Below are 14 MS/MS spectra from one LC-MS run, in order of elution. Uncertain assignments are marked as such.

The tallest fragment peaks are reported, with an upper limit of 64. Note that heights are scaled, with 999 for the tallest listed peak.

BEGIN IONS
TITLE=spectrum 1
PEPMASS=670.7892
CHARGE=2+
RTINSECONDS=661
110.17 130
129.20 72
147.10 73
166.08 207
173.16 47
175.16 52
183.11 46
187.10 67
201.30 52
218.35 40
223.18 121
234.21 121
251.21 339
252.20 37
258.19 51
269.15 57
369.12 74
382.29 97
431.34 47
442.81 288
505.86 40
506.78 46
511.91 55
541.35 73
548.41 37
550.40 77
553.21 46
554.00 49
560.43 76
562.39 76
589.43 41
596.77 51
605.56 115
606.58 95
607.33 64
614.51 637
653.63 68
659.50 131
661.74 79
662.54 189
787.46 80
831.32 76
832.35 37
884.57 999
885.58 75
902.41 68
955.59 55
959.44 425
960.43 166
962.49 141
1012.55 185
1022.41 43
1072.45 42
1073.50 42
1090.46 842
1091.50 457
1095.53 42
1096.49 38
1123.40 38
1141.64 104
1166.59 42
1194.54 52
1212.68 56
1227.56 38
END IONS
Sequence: IHMGSC(cam)AENTAK, carrying a sodium ion in place of a proton (+21.982 Da) at an undetermined site
Conf.: 90%
Not ruled out: none in contention
Peak assignments: 147.10 is y1, 218.35 is y2, 902.41 is y8, 959.44 is y9, 1090.46 is y10, 1227.56 is y11, 614.51 is y11(2+), 251.21 is b2, 382.29 is b3, 1022.41 is b9, 1123.40 is b10, 1194.54 is b11, 129.20 is y1-H2O, 201.30 is y2-NH3, 442.81 is y8-H2O(2+), 1072.45 is y10-H2O, 605.56 is y11-H2O(2+), 234.21 is b2-NH3, 223.18 is a2, 1095.53 is a10, 1166.59 is a11, 110.17 is imm(H), 960.43 is y9 M+1, 1091.50 is y10 M+1

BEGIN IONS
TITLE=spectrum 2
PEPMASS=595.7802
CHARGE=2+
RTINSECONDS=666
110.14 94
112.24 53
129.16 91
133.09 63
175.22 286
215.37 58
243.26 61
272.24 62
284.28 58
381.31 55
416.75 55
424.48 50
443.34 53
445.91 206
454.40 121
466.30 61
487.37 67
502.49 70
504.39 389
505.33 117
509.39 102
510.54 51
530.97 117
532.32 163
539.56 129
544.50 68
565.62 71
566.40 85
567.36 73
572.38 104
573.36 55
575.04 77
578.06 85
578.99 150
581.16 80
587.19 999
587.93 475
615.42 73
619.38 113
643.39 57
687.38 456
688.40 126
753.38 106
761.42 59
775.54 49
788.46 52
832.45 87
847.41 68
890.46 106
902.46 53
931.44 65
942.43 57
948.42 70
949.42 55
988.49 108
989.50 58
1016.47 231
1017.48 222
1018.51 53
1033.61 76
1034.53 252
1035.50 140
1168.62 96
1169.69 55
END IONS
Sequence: LGIHEDSQNR with a sodium ion in place of a proton (+21.982 Da); the site is not settled
Conf.: 90%
Not ruled out: none in contention
Peak assignments: 175.22 is y1, 504.39 is y4, 619.38 is y5, 454.40 is y7(2+), 539.56 is y9(2+), 284.28 is b3, 572.38 is b5, 687.38 is b6, 902.46 is b8, 1016.47 is b9, 272.24 is y2-NH3, 487.37 is y4-NH3, 753.38 is y6-NH3, 890.46 is y7-NH3, 988.49 is a9, 587.19 is prec-H2O(2+), 110.14 is imm(H), 505.33 is y4 M+1, 688.40 is b6 M+1

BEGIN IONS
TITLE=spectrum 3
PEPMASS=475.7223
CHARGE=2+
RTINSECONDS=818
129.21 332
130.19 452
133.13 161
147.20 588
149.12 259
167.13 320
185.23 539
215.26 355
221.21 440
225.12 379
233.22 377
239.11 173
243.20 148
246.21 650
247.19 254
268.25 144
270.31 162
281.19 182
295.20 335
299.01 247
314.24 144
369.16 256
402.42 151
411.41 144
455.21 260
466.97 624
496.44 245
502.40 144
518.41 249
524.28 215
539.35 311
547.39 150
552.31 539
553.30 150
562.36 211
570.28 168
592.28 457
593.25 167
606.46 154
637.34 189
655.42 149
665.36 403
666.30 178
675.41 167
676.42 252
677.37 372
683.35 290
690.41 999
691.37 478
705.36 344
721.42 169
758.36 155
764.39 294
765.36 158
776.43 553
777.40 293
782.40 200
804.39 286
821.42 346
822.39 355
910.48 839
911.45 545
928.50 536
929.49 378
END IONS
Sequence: EMGDHLVK plus a sodium ion in place of a proton (+21.982 Da), site not determined
Conf.: 90%
Not ruled out: none in contention
Peak assignments: 147.20 is y1, 246.21 is y2, 496.44 is y4, 690.41 is y6, 821.42 is y7, 411.41 is y7(2+), 455.21 is b4, 592.28 is b5, 705.36 is b6, 804.39 is b7, 129.21 is y1-H2O, 243.20 is b2-H2O, 233.22 is a2, 466.97 is prec-H2O(2+), 593.25 is b5 M+1, 691.37 is y6 M+1

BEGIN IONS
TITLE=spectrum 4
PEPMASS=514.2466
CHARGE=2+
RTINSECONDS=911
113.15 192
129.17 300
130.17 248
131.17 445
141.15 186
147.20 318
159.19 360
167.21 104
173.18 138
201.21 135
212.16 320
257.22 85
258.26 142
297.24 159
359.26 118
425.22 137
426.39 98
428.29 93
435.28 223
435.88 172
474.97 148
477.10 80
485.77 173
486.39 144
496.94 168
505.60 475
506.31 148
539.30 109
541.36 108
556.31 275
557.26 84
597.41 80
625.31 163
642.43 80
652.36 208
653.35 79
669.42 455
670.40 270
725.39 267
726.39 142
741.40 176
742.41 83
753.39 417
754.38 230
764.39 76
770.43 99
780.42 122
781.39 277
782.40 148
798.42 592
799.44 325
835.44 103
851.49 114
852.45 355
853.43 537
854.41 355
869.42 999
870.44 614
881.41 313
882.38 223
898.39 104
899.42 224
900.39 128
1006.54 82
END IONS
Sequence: no peptide assigned

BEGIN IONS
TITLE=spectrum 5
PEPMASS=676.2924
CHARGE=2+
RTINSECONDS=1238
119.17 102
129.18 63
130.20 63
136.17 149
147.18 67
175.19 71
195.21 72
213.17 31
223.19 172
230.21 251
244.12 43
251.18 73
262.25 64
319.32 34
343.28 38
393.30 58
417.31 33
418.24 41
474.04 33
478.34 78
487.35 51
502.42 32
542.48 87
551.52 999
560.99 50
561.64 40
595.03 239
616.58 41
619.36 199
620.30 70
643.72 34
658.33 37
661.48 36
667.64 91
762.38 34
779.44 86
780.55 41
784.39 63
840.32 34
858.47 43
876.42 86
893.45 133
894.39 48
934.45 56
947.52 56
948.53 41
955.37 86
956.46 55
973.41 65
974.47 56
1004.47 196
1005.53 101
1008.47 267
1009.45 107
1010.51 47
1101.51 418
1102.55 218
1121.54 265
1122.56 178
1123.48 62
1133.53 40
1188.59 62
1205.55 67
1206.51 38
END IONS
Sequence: YSPGYNTEVGDK plus a sodium ion in place of a proton (+21.982 Da), site not determined
Conf.: 90%
Not ruled out: none in contention
Peak assignments: 147.18 is y1, 262.25 is y2, 319.32 is y3, 418.24 is y4, 784.39 is y7, 947.52 is y8, 1004.47 is y9, 1101.51 is y10, 551.52 is y10(2+), 595.03 is y11(2+), 251.18 is b2, 934.45 is b8, 1205.55 is b11, 129.18 is y1-H2O, 130.20 is y1-NH3, 244.12 is y2-H2O, 542.48 is y10-H2O(2+), 223.19 is a2, 667.64 is prec-H2O(2+), 948.53 is y8 M+1, 1005.53 is y9 M+1, 1102.55 is y10 M+1, 1206.51 is b11 M+1

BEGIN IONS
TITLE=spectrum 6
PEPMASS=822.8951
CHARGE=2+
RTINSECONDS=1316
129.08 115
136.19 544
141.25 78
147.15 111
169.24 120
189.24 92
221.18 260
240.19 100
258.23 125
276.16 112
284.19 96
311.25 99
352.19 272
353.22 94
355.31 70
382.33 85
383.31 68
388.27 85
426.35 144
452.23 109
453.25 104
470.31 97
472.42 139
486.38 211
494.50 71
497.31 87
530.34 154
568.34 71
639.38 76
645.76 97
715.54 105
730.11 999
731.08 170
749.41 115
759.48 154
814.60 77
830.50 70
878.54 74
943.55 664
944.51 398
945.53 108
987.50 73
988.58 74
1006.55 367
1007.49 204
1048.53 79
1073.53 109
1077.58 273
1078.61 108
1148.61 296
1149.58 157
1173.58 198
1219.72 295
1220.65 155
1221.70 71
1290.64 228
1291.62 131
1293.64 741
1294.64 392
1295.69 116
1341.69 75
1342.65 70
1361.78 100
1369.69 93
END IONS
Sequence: GEPAAAAAPEAGASPVEK + a sodium ion in place of a proton (+21.982 Da) (site open)
Conf.: 90%
Not ruled out: none in contention
Peak assignments: 147.15 is y1, 276.16 is y2, 472.42 is y4, 1006.55 is y10, 1077.58 is y11, 1148.61 is y12, 1219.72 is y13, 1290.64 is y14, 1361.78 is y15, 730.11 is y16(2+), 284.19 is b3, 355.31 is b4, 426.35 is b5, 497.31 is b6, 568.34 is b7, 639.38 is b8, 1173.58 is b14, 1369.69 is b16, 129.08 is y1-H2O, 258.23 is y2-H2O, 988.58 is y10-H2O, 530.34 is y11-H2O(2+), 987.50 is a12, 1341.69 is a16, 1007.49 is y10 M+1, 1078.61 is y11 M+1, 1149.58 is y12 M+1, 1220.65 is y13 M+1, 1291.62 is y14 M+1

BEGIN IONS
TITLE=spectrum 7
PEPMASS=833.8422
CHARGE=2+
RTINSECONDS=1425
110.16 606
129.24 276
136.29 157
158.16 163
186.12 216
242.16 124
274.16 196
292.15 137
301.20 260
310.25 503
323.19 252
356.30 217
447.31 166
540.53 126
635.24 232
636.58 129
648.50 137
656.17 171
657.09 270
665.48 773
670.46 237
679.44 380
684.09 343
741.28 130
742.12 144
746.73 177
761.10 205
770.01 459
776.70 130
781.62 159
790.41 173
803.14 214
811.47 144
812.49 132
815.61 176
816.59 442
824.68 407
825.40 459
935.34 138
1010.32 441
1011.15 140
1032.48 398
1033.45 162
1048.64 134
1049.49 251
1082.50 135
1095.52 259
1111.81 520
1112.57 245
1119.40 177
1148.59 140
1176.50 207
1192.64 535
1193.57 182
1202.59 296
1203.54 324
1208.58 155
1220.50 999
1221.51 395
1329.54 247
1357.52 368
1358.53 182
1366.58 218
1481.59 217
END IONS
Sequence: NADGTIC(cam)YDSTHYK, carrying a sodium ion in place of a proton (+21.982 Da) at an undetermined site
Conf.: 90%
Not ruled out: none in contention
Peak assignments: 310.25 is y2, 447.31 is y3, 635.24 is y5, 935.34 is y7, 1095.52 is y8, 1208.58 is y9, 1366.58 is y11, 684.09 is y11(2+), 1481.59 is y12, 741.28 is y12(2+), 186.12 is b2, 301.20 is b3, 1032.48 is b9, 1119.40 is b10, 1220.50 is b11, 1357.52 is b12, 679.44 is b12(2+), 761.10 is b13(2+), 129.24 is y1-H2O, 292.15 is y2-H2O, 1202.59 is b11-H2O, 1203.54 is b11-NH3, 158.16 is a2, 1329.54 is a12, 824.68 is prec-H2O(2+), 110.16 is imm(H), 136.29 is imm(Y), 1033.45 is b9 M+1, 1221.51 is b11 M+1, 1358.53 is b12 M+1

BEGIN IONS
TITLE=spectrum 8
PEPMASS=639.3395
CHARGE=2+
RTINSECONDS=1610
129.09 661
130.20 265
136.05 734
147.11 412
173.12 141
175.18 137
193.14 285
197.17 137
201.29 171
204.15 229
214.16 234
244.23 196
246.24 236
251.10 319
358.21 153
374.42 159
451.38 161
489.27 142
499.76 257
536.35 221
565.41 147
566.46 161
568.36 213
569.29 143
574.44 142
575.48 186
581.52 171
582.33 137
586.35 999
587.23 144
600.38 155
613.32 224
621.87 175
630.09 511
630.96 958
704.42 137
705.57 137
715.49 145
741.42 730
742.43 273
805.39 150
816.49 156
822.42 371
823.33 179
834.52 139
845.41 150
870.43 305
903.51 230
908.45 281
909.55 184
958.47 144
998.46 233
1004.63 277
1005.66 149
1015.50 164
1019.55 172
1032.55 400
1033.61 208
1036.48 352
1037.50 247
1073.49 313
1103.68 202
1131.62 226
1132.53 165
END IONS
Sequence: QLQAETEPIVK plus a sodium ion in place of a proton (+21.982 Da), site not determined
Conf.: 65%
Not ruled out: none in contention
Peak assignments: 147.11 is y1, 246.24 is y2, 908.45 is y8, 1036.48 is y9, 575.48 is y10(2+), 822.42 is b7, 1032.55 is b9, 1131.62 is b10, 129.09 is y1-H2O, 1019.55 is y9-NH3, 805.39 is b7-NH3, 1015.50 is b9-NH3, 214.16 is a2, 630.09 is prec-H2O(2+), 823.33 is b7 M+1, 909.55 is y8 M+1, 1033.61 is b9 M+1, 1037.50 is y9 M+1, 1132.53 is b10 M+1

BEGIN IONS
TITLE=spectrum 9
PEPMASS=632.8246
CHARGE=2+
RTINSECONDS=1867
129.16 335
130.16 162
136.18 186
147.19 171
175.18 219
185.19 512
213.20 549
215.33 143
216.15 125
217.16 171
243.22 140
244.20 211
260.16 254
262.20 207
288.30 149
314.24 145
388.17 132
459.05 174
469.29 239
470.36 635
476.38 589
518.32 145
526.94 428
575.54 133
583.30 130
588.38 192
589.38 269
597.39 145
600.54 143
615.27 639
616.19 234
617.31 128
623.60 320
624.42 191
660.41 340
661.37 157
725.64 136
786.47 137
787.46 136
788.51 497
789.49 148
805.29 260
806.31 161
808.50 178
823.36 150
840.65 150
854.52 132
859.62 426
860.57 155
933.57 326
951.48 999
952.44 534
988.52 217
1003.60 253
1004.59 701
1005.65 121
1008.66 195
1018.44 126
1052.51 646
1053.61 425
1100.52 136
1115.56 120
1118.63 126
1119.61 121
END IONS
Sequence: VLTPEEQLADK with a sodium ion in place of a proton (+21.982 Da); the site is not settled
Conf.: 90%
Not ruled out: none in contention
Peak assignments: 147.19 is y1, 262.20 is y2, 854.52 is y7, 951.48 is y8, 476.38 is y8(2+), 1052.51 is y9, 526.94 is y9(2+), 583.30 is y10(2+), 213.20 is b2, 314.24 is b3, 1003.60 is b9, 1118.63 is b10, 129.16 is y1-H2O, 244.20 is y2-H2O, 1100.52 is b10-H2O, 185.19 is a2, 623.60 is prec-H2O(2+), 952.44 is y8 M+1, 1053.61 is y9 M+1

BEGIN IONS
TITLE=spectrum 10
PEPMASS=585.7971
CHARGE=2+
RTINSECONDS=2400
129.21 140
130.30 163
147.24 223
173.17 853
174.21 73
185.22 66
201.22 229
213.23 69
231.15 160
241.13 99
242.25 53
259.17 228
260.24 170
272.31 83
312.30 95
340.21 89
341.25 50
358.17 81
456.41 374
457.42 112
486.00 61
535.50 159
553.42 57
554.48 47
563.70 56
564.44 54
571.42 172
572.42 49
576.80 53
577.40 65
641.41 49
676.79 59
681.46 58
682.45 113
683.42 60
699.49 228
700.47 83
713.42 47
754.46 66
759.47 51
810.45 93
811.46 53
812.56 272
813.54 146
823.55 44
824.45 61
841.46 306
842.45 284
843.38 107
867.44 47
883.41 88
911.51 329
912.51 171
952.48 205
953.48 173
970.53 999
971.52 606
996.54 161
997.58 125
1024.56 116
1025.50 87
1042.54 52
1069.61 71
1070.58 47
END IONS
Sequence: TVESLEETLK with a sodium ion in place of a proton (+21.982 Da); the site is not settled
Conf.: 90%
Not ruled out: none in contention
Peak assignments: 147.24 is y1, 260.24 is y2, 754.46 is y6, 841.46 is y7, 970.53 is y8, 486.00 is y8(2+), 1069.61 is y9, 535.50 is y9(2+), 201.22 is b2, 810.45 is b7, 911.51 is b8, 1024.56 is b9, 129.21 is y1-H2O, 823.55 is y7-H2O, 824.45 is y7-NH3, 952.48 is y8-H2O, 173.17 is a2, 996.54 is a9, 312.30 is b3-H2O or y5-H2O(2+), 576.80 is prec-H2O(2+), 811.46 is b7 M+1, 912.51 is b8 M+1, 971.52 is y8 M+1, 1025.50 is b9 M+1, 1070.58 is y9 M+1

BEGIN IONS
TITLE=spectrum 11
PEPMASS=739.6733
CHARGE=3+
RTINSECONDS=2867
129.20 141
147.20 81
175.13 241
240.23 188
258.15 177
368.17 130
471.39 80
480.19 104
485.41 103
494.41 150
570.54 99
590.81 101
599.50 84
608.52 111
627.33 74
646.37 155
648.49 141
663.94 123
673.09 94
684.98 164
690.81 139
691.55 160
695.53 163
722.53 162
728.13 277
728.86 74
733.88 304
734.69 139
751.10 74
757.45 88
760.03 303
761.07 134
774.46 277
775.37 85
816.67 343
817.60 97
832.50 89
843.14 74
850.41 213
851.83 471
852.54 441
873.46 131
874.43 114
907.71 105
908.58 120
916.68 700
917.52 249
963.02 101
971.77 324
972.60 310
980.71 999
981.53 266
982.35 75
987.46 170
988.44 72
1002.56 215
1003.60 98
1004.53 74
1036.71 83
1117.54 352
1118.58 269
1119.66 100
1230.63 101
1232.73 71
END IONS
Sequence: EQQEAIEHIDEVQNEIDR, carrying a sodium ion in place of a proton (+21.982 Da) at an undetermined site
Conf.: 90%
Not ruled out: none in contention
Peak assignments: 175.13 is y1, 646.37 is y5, 774.46 is y6, 873.46 is y7, 1002.56 is y8, 1117.54 is y9, 1230.63 is y10, 760.03 is y12(2+), 816.67 is y13(2+), 851.83 is y14(2+), 916.68 is y15(2+), 980.71 is y16(2+), 258.15 is b2, 850.41 is b7, 987.46 is b8, 494.41 is b8(2+), 608.52 is b10(2+), 673.09 is b11(2+), 722.53 is b12(2+), 751.10 is y12-H2O(2+), 843.14 is y14-H2O(2+), 240.23 is b2-H2O, 368.17 is b3-H2O, 599.50 is b10-H2O(2+), 663.94 is b11-H2O(2+), 733.88 is prec-H2O(3+), 775.37 is y6 M+1, 988.44 is b8 M+1, 1003.60 is y8 M+1, 1118.58 is y9 M+1

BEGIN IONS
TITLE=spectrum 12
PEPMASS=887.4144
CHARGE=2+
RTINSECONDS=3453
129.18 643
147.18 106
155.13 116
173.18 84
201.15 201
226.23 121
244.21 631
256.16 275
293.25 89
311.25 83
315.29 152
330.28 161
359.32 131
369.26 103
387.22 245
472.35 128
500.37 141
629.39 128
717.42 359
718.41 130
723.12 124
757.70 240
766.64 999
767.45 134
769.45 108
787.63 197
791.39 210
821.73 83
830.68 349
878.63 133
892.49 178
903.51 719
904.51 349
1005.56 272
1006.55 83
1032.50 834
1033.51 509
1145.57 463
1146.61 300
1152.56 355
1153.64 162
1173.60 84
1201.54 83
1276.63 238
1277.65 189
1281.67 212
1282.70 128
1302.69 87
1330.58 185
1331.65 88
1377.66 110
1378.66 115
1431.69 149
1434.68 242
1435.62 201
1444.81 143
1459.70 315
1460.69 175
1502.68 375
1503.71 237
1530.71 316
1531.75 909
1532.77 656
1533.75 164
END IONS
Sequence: AEEYEFLTPVEEAPK with a sodium ion in place of a proton (+21.982 Da) (unlocalised)
Conf.: 90%
Not ruled out: none in contention
Peak assignments: 147.18 is y1, 244.21 is y2, 315.29 is y3, 769.45 is y7, 1281.67 is y11, 1444.81 is y12, 723.12 is y12(2+), 787.63 is y13(2+), 201.15 is b2, 330.28 is b3, 791.39 is b6, 1005.56 is b8, 1201.54 is b10, 1330.58 is b11, 1459.70 is b12, 1530.71 is b13, 129.18 is y1-H2O, 226.23 is y2-H2O, 173.18 is a2, 1173.60 is a10, 1302.69 is a11, 1431.69 is a12, 878.63 is prec-H2O(2+), 1006.55 is b8 M+1, 1282.70 is y11 M+1, 1331.65 is b11 M+1, 1460.69 is b12 M+1

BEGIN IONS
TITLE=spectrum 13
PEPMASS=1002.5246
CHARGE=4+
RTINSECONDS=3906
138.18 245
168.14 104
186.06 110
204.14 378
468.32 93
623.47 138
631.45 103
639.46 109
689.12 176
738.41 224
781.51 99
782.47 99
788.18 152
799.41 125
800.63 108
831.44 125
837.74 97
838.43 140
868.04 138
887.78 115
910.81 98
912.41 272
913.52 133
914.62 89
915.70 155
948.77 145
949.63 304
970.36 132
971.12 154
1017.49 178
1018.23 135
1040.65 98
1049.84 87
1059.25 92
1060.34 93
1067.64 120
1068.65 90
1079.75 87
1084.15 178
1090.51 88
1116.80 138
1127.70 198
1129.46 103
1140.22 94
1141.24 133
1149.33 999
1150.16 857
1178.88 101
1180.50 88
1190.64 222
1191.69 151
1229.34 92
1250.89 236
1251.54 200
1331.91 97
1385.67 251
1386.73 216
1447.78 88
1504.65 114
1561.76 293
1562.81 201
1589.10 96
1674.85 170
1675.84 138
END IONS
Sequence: EGQGTSVVAQGPSRPLPSTANVVVIGGGSLGC(cam)QTLYHLAK as its M+1 isotope
Conf.: 80%
Not ruled out: EGQGTSVVAQGPSRPLPSTAN(deam)VVVIGGGSLGC(cam)QTLYHLAK [5%]
Peak assignments (first sequence): 468.32 is y4, 631.45 is y5, 1190.64 is y10, 1447.78 is y13, 1504.65 is y14, 1561.76 is y15, 781.51 is y15(2+), 1674.85 is y16, 1129.46 is y22(2+), 1017.49 is y30(3+), 1178.88 is y35(3+), 831.44 is b17(2+), 1018.23 is b21(2+), 1067.64 is b22(2+), 1251.54 is b26(2+), 1180.50 is b13-H2O, 1116.80 is y33(3+) or b23(2+), 1191.69 is y10 M+1, 1562.81 is y15 M+1, 1675.84 is y16 M+1

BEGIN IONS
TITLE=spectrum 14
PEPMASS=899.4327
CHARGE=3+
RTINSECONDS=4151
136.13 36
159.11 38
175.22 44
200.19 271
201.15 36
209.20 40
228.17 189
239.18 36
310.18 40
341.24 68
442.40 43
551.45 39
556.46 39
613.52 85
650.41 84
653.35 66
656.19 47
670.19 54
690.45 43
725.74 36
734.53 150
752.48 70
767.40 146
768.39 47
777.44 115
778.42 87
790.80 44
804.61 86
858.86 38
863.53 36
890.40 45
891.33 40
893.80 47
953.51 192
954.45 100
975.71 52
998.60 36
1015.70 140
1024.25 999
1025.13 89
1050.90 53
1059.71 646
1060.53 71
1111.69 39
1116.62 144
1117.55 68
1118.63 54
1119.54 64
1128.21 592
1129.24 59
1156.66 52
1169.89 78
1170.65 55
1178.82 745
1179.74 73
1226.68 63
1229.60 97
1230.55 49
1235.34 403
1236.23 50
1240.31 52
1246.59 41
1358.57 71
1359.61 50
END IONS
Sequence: NIITHAPNLDNIELYWNSYNNR with a sodium ion in place of a proton (+21.982 Da); the site is not settled
Conf.: 90%
Not ruled out: none in contention
Peak assignments: 175.22 is y1, 653.35 is y5, 767.40 is y6, 953.51 is y7, 1116.62 is y8, 1229.60 is y9, 1358.57 is y10, 975.71 is y15(2+), 1024.25 is y16(2+), 1059.71 is y17(2+), 1128.21 is y18(2+), 1178.82 is y19(2+), 1235.34 is y20(2+), 228.17 is b2, 341.24 is b3, 442.40 is b4, 650.41 is b6, 1111.69 is b10, 556.46 is b10(2+), 613.52 is b11(2+), 734.53 is b13(2+), 863.53 is b15-H2O(2+), 200.19 is a2, 136.13 is imm(Y), 159.11 is imm(W), 768.39 is y6 M+1, 954.45 is y7 M+1, 1117.55 is y8 M+1, 1230.55 is y9 M+1, 1359.61 is y10 M+1

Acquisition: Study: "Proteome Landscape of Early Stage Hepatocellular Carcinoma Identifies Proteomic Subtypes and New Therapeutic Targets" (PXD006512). Organism(s): Homo sapiens. Enzyme: trypsin. For these measurements the instrument was Orbitrap Fusion and fragmentation was done by HCD. Low-resolution MS/MS; allow 0.5 m/z on fragment masses.